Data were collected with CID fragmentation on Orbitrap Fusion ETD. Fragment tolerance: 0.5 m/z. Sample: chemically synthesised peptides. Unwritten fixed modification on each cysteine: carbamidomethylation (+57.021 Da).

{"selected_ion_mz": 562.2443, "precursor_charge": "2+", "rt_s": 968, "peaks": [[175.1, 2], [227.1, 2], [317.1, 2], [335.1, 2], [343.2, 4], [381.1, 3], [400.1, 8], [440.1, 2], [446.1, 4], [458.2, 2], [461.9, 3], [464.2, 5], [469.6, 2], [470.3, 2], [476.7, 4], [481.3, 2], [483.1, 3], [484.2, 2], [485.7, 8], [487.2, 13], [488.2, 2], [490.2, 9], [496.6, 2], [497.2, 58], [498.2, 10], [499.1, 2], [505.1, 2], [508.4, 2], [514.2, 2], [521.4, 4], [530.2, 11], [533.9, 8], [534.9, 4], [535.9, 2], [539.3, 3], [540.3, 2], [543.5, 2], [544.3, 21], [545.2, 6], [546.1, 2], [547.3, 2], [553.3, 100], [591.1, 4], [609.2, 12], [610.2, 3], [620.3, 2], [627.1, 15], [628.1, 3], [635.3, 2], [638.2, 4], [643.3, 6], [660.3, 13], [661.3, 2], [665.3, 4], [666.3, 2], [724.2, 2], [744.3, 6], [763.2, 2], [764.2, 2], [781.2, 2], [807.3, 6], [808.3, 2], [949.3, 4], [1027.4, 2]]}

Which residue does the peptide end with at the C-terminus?
Arginine, symbol R.

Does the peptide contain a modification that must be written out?
Yes. Present: oxidation on M5.

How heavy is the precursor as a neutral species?
The m/z less the proton mass (1.00728), all multiplied by 2, is 1122.474 Da.

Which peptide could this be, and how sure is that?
{"GSGDM[Oxidation]YPGPAR": "99%"}

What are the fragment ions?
{"y(1)": 175.1, "y(3)": 343.2, "y(4)": 400.1, "y(5)": 497.2, "y(6)": 660.3, "y(7)": 807.3, "y(8)(2+)": 461.9, "y(9)(2+)": 490.2, "y(10)(2+)": 533.9, "b(4)": 317.1, "b(5)": 464.2, "b(6)": 627.1, "b(7)": 724.2, "b(8)": 781.2, "b(10)": 949.3, "y(6)-17": 643.3, "b(5)-18": 446.1, "b(6)-18": 609.2, "prec-18(2+)": 553.3, "y(5) iso1": 498.2, "b(6) iso1": 628.1, "y(6) iso1": 661.3, "y(7) iso1": 808.3}

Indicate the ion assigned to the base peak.
m/z 553.3 is prec-18(2+): the whole peptide after loss of water.

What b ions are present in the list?
b4, b5, b6, b7, b8 and b10.

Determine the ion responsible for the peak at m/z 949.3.
Assignment for m/z 949.3: b(10), i.e. the first 10 residues (GSGDMYPGPA), charge 1+.

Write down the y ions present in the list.
y1, y3, y4, y5, y6, y7, y8, y9 and y10.